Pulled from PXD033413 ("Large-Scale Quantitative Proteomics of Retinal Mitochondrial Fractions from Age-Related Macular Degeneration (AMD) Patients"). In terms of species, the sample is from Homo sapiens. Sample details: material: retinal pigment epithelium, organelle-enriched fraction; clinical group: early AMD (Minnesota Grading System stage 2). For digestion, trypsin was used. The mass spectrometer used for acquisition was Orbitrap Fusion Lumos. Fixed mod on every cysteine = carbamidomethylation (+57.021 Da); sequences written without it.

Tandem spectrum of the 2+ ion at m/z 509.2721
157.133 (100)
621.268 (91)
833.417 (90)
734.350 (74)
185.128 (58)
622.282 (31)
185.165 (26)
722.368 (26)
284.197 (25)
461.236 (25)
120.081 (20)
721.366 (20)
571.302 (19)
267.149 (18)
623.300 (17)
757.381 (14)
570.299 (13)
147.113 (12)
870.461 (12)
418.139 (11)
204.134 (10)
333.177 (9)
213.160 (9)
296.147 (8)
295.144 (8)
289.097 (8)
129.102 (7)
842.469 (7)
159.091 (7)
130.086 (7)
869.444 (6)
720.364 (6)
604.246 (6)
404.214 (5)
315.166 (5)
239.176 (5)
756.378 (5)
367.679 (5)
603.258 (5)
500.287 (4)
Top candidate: AIVICGAEGK
Certainty: very high
PTMs: only the fixed ones
Molecular formula: C43H76N12O14S
Monoisotopic mass: 1016.5325 Da
Matched intensity: 71%
Bond coverage: 8 of 9
Protein: Peroxisomal bifunctional enzyme (EHHADH, Q08426)
Neutral mass: 1016.530 Da
Residues whose order the peaks leave open: A1-I2
Annotated peaks: 147.113 y1, 204.134 y2, 333.177 y3, 404.214 y4, 461.236 y5, 621.268 y6, 734.350 y7, 367.679 y7 2+, 833.417 y8, 185.128 b2, 284.197 b3, 129.102 y1-H2O, 130.086 y1-NH3, 315.166 y3-H2O, 603.258 y6-H2O, 604.246 y6-NH3, 157.133 a2, 185.165 internal IV-CO, 213.160 internal IV, 289.097 internal CGA, 418.139 internal CGAE